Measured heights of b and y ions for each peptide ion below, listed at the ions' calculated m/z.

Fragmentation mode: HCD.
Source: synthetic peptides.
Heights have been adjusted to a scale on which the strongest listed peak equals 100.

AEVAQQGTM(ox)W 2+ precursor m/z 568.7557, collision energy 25
201.087=76 <b2>; 205.097=100 <y1>; 300.155=81 <b3>; 352.133=48 <y2>; 371.193=33 <b4>; 453.180=10 <y3>; 499.251=24 <b5>; 510.202=29 <y4>
627.310=24 <b6>; 638.260=52 <y5>; 766.319=24 <y6>; 785.379=14 <b8>; 837.356=33 <y7>; 932.414=38 <b9>; 936.424=14 <y8>

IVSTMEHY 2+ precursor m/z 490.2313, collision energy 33
182.081=26 <y1>; 213.160=35 <b2>; 300.192=2 <b3>; 319.140=87 <y2>; 448.183=18 <y3>; 579.223=15 <y4>; 680.271=11 <y5>; 767.303=100 <y6>
866.371=25 <y7>

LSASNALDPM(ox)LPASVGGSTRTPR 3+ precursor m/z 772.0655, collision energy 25
201.123=4 <b2>; 359.193=2 <b4>; 473.235=2 <b5>; 544.273=6 <b6>; 593.320=8 <y12 2+>; 657.357=4 <b7>; 771.906=100 <y15 2+>; 829.420=37 <y16 2+>
885.962=43 <y17 2+>; 921.481=18 <y18 2+>; 978.502=12 <y19 2+>; 1022.018=10 <y20 2+>; 1057.537=4 <y21 2+>; 1101.053=4 <y22 2+>

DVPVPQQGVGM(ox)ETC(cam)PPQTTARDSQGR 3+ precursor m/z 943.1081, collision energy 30
215.103=12 <b2>; 312.155=41 <b3>; 411.224=7 <b4>; 447.231=17 <y4>; 496.249=2 <y9 2+>; 657.331=24 <y12 2+>; 737.347=7 <y13 2+>; 787.871=12 <y14 2+>
852.392=10 <y15 2+>; 925.910=5 <y16 2+>; 954.420=39 <y17 2+>; 1003.955=7 <y18 2+>; 1032.465=34 <y19 2+>; 1096.495=24 <y20 2+>; 1160.524=5 <y21 2+>; 1209.050=100 <y22 2+>
1258.584=5 <y23 2+>; 1307.111=15 <y24 2+>